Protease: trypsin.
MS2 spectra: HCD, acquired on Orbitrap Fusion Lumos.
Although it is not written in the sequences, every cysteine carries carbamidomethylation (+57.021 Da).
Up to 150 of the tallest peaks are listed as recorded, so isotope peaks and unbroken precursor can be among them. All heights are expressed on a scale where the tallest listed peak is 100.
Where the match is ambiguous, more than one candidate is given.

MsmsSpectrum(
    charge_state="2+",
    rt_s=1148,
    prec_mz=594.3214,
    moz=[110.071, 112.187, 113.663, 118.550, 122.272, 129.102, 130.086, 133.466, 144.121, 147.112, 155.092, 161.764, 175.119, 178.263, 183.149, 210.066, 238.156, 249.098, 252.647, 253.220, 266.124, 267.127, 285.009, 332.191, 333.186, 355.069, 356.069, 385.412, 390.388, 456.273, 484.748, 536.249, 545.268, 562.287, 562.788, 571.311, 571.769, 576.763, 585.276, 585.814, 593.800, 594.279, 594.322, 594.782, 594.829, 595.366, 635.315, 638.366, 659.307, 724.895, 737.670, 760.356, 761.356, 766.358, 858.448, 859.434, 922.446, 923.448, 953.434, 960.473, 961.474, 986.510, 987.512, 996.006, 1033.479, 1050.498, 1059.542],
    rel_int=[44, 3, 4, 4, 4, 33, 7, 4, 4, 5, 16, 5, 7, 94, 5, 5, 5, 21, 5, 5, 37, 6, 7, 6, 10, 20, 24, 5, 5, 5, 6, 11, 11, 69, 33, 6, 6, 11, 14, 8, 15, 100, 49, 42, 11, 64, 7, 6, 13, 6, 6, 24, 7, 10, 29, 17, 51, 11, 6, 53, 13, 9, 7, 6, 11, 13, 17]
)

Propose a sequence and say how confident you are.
{"KVTVTNPDTGR": "99%"}

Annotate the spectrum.
960.473 is y9; 594.322 is parent²⁺; 760.356 is y7; 859.434 is y8; 1059.542 is y10; 961.474 is y9 iso1; 659.307 is y6; 594.829 is parent²⁺ iso1; 545.268 is y5; 333.186 is y3; 585.814 is parent-NH3²⁺; 175.119 is y1; 761.356 is y7 iso1